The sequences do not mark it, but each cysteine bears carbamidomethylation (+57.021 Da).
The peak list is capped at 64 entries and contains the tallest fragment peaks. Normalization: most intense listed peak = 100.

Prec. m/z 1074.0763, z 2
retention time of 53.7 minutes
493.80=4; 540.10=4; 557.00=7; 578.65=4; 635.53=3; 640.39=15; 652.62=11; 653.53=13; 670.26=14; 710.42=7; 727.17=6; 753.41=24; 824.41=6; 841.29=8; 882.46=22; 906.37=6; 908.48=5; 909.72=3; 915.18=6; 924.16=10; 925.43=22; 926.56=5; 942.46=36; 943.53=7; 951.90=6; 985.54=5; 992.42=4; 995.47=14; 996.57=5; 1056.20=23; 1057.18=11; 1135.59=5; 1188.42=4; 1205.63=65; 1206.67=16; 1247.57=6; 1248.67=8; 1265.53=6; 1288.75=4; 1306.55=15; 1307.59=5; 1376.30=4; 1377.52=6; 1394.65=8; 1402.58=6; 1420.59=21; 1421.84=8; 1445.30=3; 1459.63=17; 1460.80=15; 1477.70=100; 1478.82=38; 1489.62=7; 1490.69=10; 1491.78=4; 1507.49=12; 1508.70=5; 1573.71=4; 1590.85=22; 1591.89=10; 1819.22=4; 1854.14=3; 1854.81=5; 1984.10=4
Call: NLTDLIGNTPLLELSNYEK, highly likely, 90%
Mods: none; Elemental formula: C95H155N23O33; Calculated mass: 2146.1158 Da; Share of listed intensity explained: 78%; Cleavages seen: 9 of 18; Order not fixed by the main ion series: N1-L5, P10-L11, S15-K19
Peak identities:
493.80=4 "unknown"; 540.10=4 "b5-NH3"; 557.00=7 "unknown"; 578.65=4 "unknown"; 635.53=3 "unknown"; 640.39=15 "y5"; 652.62=11 "unknown"; 653.53=13 "b6-NH3 or y11^2"; 670.26=14 "b6"; 710.42=7 "b7-NH3"; 727.17=6 "b7"; 753.41=24 "y6"; 824.41=6 "b8-NH3"; 841.29=8 "b8"; 882.46=22 "y7"; 906.37=6 "unknown"; 908.48=5 "unknown"; 909.72=3 "unknown"; 915.18=6 "unknown"; 924.16=10 "unknown"; 925.43=22 "b9-NH3"; 926.56=5 "b9-NH3 iso1"; 942.46=36 "b9"; 943.53=7 "b9 iso1"; 951.90=6 "unknown"; 985.54=5 "unknown"; 992.42=4 "unknown"; 995.47=14 "y8"; 996.57=5 "y8 iso1"; 1056.20=23 "unknown"; 1057.18=11 "unknown"; 1135.59=5 "b11-NH3"; 1188.42=4 "unknown"; 1205.63=65 "y10"; 1206.67=16 "y10 iso1"; 1247.57=6 "b12-H2O"; 1248.67=8 "b12-NH3"; 1265.53=6 "b12"; 1288.75=4 "y11-H2O"; 1306.55=15 "y11"; 1307.59=5 "y11 iso1"; 1376.30=4 "unknown"; 1377.52=6 "unknown"; 1394.65=8 "b13"; 1402.58=6 "y12-H2O"; 1420.59=21 "y12"; 1421.84=8 "unknown"; 1445.30=3 "unknown"; 1459.63=17 "y13-H2O"; 1460.80=15 "y13-H2O iso1"; 1477.70=100 "y13"; 1478.82=38 "y13 iso1"; 1489.62=7 "unknown"; 1490.69=10 "b14-NH3"; 1491.78=4 "b14-NH3 iso1"; 1507.49=12 "unknown"; 1508.70=5 "unknown"; 1573.71=4 "y14-NH3"; 1590.85=22 "y14"; 1591.89=10 "y14 iso1"; 1819.22=4 "unknown"; 1854.14=3 "unknown"; 1854.81=5 "b17-NH3"; 1984.10=4 "b18-NH3"

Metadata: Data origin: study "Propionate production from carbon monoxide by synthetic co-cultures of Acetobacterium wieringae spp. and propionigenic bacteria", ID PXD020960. The study covers Acetobacterium wieringae and Anaerotignum neopropionicum DSM 3847. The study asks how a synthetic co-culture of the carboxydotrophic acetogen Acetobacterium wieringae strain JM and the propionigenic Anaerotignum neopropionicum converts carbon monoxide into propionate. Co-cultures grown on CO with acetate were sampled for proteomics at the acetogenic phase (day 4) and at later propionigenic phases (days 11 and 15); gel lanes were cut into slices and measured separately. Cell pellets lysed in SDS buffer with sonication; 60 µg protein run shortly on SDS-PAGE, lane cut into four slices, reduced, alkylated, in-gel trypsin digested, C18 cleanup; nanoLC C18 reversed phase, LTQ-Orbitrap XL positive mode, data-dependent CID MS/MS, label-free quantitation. Recorded for this sample: strain: Acetobacterium wieringae strain JM + Anaerotignum neopropionicum DSM 3847; material: cell pellet; treatment: carbon monoxide with 20 mM acetate; medium: basal medium with 1 mM formate, 0.1 g/L yeast extract, 20 mM acetate, CO/N2/CO2 (50:30:20) headspace; time: day 15; extract: SDS lysate, in-gel trypsin digest; fraction: gel slice 3. Enzymatic digestion was performed using trypsin. MS/MS fragmentation: CID. Low-resolution MS/MS; allow 0.5 m/z on fragment masses.